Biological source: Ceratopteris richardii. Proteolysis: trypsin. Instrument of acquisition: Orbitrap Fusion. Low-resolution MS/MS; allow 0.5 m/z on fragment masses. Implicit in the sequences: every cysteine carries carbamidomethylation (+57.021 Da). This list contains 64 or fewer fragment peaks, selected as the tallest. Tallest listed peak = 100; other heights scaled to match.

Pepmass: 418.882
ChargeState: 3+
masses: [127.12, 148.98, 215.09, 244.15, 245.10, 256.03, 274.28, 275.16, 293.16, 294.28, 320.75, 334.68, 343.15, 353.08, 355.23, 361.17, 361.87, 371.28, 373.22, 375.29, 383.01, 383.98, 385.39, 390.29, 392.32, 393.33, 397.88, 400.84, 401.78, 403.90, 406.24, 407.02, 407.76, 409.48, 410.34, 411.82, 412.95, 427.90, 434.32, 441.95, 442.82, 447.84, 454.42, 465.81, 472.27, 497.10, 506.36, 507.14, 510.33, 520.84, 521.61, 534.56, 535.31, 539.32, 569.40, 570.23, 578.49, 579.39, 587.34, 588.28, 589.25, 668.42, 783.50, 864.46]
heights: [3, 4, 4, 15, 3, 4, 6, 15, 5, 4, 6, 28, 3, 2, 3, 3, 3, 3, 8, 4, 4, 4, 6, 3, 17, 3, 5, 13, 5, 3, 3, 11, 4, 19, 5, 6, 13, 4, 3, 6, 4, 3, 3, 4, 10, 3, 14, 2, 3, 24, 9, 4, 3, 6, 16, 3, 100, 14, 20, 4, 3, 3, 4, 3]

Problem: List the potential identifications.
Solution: VDRPAEDVEPK (prob. 99%)

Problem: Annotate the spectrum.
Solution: 215.09 b2 | 244.15 y2 | 334.68 b6 2+ | 355.23 y3-H2O | 371.28 b3 | 373.22 y3 | 392.32 b7 2+ | 412.95 precursor-H2O 3+ | 472.27 y4 | 506.36 b9 2+ | 520.84 y9 2+ | 539.32 b5 | 569.40 y10-H2O 2+ or y5-H2O | 578.49 y10 2+ | 587.34 y5 | 588.28 y5 isotope | 668.42 b6 | 783.50 b7 | 864.46 b8-H2O

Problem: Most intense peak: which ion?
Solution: m/z 578.49 is due to y10 2+, that is, the last 10 residues (DRPAEDVEPK), charge 2+.

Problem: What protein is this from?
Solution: Small ribosomal subunit protein eS1 (KP509_10G049700, A0A8T2U4Q0), residues 243 to 253.

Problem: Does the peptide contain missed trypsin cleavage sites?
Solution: Count: 0.

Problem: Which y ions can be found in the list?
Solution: y2, y3, y4, y5, y9 and y10.